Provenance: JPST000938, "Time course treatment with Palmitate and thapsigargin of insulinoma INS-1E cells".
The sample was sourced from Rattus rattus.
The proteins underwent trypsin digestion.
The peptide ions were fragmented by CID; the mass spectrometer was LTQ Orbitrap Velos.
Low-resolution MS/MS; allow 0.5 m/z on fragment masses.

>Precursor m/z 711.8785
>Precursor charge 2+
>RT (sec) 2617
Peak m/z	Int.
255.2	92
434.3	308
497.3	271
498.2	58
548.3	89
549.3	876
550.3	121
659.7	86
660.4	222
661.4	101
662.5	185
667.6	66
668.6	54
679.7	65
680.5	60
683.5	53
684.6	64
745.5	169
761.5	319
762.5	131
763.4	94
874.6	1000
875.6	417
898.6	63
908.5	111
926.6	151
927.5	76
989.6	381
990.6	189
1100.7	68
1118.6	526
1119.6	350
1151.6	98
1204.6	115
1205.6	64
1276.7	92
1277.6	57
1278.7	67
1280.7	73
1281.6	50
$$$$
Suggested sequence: (+304.21)-EDITYPQPR - confident, 99%
Calculated mass: 1421.7457 Da
Share of listed intensity explained: 72%
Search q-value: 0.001
Source protein: Alpha-ketoglutarate-dependent dioxygenase alkB homolog 3 (Alkbh3, Q5XIC8)
Protein positions: 123-131
Precursor neutral mass: 1421.742 Da
Fragment annotation:
497.3  y4
660.4  y5
761.5  y6
874.6  y7
989.6  y8
434.3  b1
549.3  b2
662.5  b3
926.6  b5
1151.6  b7
255.2  y2-NH3
745.5  b4-H2O
908.5  b5-H2O
898.6  a5
498.2  y4 iso1
550.3  b2 iso1
661.4  y5 iso1
762.5  y6 iso1
875.6  y7 iso1
927.5  b5 iso1
990.6  y8 iso1